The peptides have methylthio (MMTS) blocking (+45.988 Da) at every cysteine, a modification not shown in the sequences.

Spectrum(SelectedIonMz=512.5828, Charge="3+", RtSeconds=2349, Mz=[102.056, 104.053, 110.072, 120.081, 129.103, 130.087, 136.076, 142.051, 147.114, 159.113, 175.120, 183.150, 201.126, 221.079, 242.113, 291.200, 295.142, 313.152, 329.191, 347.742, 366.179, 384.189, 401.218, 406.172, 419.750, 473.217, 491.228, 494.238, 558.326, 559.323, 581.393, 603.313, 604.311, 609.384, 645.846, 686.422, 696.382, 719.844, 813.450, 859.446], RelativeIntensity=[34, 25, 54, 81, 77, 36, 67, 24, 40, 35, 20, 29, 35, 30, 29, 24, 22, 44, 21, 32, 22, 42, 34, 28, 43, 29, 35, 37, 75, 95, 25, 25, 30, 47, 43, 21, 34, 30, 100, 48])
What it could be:
#1 VCDTLVYHPSVTR (confidence 90%)
Mods: only the fixed ones; Elemental formula: C66H106N18O20S2; Intensity explained: 22%; Bonds covered: 4 of 12; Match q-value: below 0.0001; Measured neutral mass: 1534.727 Da; Stretches of unproven order: V1-V6, P9-T12
Fragment annotation: 110.072: imm. H | 136.076: imm. Y | 175.120: y1 | 221.079: a2 | 559.323: y5 | 696.382: y6 | 859.446: y7

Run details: Sample organism: Saccharomyces cerevisiae. Protease: trypsin.